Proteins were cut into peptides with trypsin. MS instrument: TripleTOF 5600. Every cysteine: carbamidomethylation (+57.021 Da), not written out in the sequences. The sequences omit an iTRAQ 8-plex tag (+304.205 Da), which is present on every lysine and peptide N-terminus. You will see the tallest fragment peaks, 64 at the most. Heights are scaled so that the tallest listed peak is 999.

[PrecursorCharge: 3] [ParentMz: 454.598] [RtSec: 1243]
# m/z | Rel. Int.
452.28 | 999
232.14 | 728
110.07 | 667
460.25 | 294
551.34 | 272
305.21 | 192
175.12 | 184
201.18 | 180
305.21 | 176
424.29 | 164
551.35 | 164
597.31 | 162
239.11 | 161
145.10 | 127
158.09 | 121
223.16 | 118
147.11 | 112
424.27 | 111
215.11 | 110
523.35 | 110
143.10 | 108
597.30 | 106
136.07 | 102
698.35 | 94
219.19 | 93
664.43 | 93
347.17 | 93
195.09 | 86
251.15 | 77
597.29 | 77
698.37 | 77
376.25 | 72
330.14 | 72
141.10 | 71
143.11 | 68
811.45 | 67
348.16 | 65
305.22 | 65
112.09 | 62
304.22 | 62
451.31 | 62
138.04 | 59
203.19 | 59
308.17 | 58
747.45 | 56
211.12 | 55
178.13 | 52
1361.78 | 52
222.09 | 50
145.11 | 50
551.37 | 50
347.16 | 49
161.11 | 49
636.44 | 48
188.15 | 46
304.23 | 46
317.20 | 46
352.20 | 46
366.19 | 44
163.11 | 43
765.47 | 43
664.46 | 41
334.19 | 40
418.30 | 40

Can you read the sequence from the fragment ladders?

Converting the precursor at m/z 454.598 (3+) to neutral mass gives 1360.772 Da.

y series, read from the C-terminus, starting from water plus a proton (19.018):
y1 175.12: +156.10 = R
y2 232.14: +57.02 = G
y4 460.25: +228.11 = a gap that may be D + L/I, or E + V, or M + P (this step gives no order)
y5 597.31: +137.06 = H
y6 698.37: +101.06 = T
y7 811.45: +113.08 = L/I
The last y ion falls 550.33 short of MH+, which corresponds to a gap that may be F + V, after taking off the terminal +304.21 (this step gives no order)

b ions in order from the N-terminus, measured from a proton (1.007):
b1 452.28: +451.27 = F with the terminal +304.21
b2 551.35: +99.07 = V
b3 664.43: +113.08 = L/I
b4 765.47: +101.04 = T

Combined: FVLTH[228.11]GR. These steps give only the mass of each gap. Read L as L or I.

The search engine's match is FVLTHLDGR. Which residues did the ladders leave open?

Gap 228.11 -> LD (228.111)
Peptide mass: 1360.777 Da (calculated).

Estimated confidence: 99%
Marked peaks:
* 110.07 = Imm-H
* 112.09 = Imm-R-NH3
* 158.09 = y1-NH3
* 175.12 = y1
* 211.12 = int TH-CO
* 215.11 = y2-NH3
* 223.16 = int HL-CO
* 232.14 = y2
* 239.11 = int TH
* 251.15 = int HL
* 330.14 = y3-NH3
* 352.20 = int LTH
* 424.29 = a1
* 452.28 = b1
* 460.25 = y4
* 523.35 = a2
* 551.35 = b2
* 597.31 = y5
* 636.44 = a3
* 664.43 = b3
* 698.37 = y6
* 765.47 = b4
* 811.45 = y7
* 1361.78 = precursor